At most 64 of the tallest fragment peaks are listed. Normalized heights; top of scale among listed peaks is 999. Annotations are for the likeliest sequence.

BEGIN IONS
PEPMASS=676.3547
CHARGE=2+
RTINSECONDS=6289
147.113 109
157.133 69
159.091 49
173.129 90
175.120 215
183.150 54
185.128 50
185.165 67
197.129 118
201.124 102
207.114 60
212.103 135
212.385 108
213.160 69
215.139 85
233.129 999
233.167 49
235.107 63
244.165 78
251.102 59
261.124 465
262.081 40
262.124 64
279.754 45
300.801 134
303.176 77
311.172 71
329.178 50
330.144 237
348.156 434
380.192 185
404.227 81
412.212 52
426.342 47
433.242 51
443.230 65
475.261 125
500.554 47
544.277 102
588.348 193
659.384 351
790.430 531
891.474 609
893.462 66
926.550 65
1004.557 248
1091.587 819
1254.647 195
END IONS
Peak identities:
mz,ion
175.120,y_1 +R
303.176,y_3 +GA
404.227,y_4 +T
475.261,y_5 +A
588.348,y_6 +L
659.384,y_7 +A
790.430,y_8 +M
891.474,y_9 +T
1004.557,y_10 +L
1091.587,y_11 +S
1254.647,y_12 +Y
261.124,b_2 +PY
348.156,b_3 +S
330.144,b_3-H2O
443.230,b_4-H2O
544.277,b_5-H2O
233.129,a_2
157.133,int. AL-CO
173.129,int. SL-CO
185.128,int. AL
197.129,int. LT-H2O
201.124,int. SL
215.139,int. LT
251.102,int. YS
Rank 1: PYSLTMALATGAR (0.99)
PTMs: none | Chemical formula: C59H98N16O18S | Explained intensity: 78% | Bonds covered: 11 of 12 | From protein: Dimethylglycine dehydrogenase, mitochondrial (Dmgdh, Q63342) | Position in protein: 188-200 | Peptide ends: one end was not made by the enzyme | Order not shown by the fragments: G11-A12

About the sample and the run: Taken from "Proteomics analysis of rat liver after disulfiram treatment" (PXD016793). The sample was prepared from Rattus norvegicus. Sample details: strain: Sprague-Dawley; material: liver; treatment: none (standard diet alone); dose: 0 mg/kg body weight; medium: standard diet; time: 12 weeks. Proteins were cut into peptides with trypsin. The mass spectrometer used was Q Exactive, with HCD as the fragmentation method.